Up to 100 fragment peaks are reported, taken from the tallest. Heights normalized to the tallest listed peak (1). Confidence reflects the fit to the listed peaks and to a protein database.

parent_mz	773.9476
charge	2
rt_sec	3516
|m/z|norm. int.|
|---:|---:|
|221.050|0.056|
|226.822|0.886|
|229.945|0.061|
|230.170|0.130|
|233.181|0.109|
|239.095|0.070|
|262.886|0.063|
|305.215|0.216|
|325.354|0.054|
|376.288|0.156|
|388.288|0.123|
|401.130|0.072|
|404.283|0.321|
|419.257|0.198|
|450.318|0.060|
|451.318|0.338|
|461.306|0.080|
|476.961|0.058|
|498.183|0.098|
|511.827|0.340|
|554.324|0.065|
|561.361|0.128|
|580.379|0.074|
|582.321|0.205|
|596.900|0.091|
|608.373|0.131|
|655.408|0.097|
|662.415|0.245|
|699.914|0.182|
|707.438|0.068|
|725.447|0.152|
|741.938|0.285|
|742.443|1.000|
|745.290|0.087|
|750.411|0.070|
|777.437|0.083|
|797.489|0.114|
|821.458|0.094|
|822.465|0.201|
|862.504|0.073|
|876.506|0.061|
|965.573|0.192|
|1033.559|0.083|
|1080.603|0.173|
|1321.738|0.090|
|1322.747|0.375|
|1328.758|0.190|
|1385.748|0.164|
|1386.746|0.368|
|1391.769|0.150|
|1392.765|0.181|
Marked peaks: 305.22: cleaved tag; 419.26: b1; 451.32: y1; 554.32: a2; 580.38: y2-H2O; 582.32: b2; 655.41: y3; 750.41: b4; 797.49: y5; 821.46: b5; 965.57: y7
Suggested sequence: [TMTpro]-NYPAAAGFK[TMTpro]
ID confidence: 99%
Formula: C60[13C]14H113N13[15N]4O18 | Precursor mass error: +0.4 ppm | Share of listed intensity explained: 19% | Cleavages seen: 6 of 8 | Protein match: Cell wall surface anchor family protein (Bd1334, Q6MNC5) | Location: 86-94 | Organism: Bdellovibrio bacteriovorus | Measured neutral mass: 1545.881 Da | Order not shown by the fragments: P3-A4, G7-F8

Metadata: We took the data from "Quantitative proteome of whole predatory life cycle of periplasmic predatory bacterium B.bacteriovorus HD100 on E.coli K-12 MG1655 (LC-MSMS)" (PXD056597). Origin (species): Bdellovibrio bacteriovorus HD100. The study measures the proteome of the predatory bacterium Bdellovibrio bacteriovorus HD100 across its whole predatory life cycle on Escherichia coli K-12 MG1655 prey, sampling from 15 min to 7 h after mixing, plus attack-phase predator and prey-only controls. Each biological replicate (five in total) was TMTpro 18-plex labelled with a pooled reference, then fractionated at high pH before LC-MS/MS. Sample details: strain: HD100 and K-12 MG1655; material: cell pellet; genotype: wild type; medium: Ca/HEPES buffer. Proteins were digested with trypsin. Spectra from Orbitrap Fusion Lumos.